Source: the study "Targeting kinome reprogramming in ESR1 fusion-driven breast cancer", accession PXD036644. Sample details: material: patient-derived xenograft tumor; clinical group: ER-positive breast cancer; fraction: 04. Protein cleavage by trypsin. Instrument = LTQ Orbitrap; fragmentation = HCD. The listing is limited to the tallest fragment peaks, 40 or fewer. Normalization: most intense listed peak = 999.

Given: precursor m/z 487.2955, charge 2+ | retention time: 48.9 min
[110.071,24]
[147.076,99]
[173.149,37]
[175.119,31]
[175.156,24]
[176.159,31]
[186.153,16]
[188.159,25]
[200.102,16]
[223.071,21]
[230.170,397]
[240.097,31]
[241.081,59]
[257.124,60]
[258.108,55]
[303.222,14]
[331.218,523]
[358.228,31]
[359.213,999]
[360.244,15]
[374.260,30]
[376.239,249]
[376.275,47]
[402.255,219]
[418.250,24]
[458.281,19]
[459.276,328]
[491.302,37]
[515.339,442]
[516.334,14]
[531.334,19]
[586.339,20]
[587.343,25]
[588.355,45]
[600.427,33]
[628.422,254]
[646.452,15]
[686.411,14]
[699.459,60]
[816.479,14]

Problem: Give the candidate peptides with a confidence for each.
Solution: (tmt)-TALLAQQ
How sure: 0.98

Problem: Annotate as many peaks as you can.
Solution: {"y1": 147.08, "whole tag": 230.17, "y2-H2O": 257.12, "y2-NH3": 258.11, "a1": 303.22, "b1": 331.22, "a2": 374.26, "b2": 402.26, "b3": 515.34, "a4": 600.43, "b4": 628.42, "b5": 699.46}

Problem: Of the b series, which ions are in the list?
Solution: b1, b2, b3, b4 and b5.

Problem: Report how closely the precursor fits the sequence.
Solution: The theoretical m/z is 487.2976, which gives an error of -4.3 ppm.

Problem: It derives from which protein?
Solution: Leucine-rich repeat flightless-interacting protein 2 (LRRFIP2, Q9Y608, Homo sapiens), residues 715 to 721 (shared; other genes: 1).